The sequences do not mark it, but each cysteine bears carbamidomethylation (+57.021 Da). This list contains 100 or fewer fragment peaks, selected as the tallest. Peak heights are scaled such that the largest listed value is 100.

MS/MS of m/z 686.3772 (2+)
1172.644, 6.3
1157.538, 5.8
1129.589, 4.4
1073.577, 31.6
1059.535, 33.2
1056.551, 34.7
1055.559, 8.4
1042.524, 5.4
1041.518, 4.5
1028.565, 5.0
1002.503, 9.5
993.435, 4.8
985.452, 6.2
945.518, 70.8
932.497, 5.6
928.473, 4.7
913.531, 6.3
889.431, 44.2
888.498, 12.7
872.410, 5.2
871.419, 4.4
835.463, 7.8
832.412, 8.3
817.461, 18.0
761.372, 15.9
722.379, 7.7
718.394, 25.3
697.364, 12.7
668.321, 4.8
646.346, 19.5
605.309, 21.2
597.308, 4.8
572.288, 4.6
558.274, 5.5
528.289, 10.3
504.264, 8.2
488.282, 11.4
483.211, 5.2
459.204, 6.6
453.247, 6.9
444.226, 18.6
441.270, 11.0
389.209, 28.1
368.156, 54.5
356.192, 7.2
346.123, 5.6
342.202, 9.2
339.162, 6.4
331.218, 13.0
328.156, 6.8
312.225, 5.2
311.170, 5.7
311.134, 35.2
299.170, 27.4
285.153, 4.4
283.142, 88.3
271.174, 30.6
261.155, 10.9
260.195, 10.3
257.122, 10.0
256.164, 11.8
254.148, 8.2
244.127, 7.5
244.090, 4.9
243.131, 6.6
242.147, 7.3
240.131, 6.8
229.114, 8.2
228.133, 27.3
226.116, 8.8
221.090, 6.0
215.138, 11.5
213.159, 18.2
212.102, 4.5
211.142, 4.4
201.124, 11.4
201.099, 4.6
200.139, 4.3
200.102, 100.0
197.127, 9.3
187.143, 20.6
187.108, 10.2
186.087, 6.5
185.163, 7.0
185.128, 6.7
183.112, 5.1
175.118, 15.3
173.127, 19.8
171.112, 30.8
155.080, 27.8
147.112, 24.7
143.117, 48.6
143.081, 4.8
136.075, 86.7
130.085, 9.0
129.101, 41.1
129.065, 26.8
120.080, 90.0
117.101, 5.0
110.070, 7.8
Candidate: GAAVQGAVLTDEIK
Probability correct: 99%
Lower-ranked matches: n/a
Modifications: none; Theoretical neutral mass: 1370.7405 Da; Bonds covered: 11 of 13; Measured neutral mass: 1370.740 Da; Specificity: one end was not made by the enzyme; Order not shown by the fragments: G1-A2, D11-E12
Fragment ions:
mz,ion
129.065,b2+
129.101,y1-H2O+
130.085,y1-NH3+
147.112,y1+
200.102,b3+
228.133,internal GAV
242.147,internal AAV
257.122,internal QGA
260.195,y2+
271.174,a4+
285.153,internal VQG
299.170,b4+
346.123,internal TDE
356.192,internal AVQG
459.204,internal LTDE
504.264,y4+
528.289,y10-H2O++
605.309,y5+
718.394,y6+
817.461,y7+
888.498,y8+
945.518,y9+
1055.559,y10-H2O+
1056.551,y10-NH3+
1073.577,y10+
1172.644,y11+

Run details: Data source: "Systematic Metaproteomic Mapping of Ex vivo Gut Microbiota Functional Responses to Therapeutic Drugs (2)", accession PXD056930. Conditions of this sample: organism: human gut metagenome; material: feces (ex vivo cultured gut microbiota). The protease here was trypsin. Measured on Orbitrap Exploris 480 (HCD).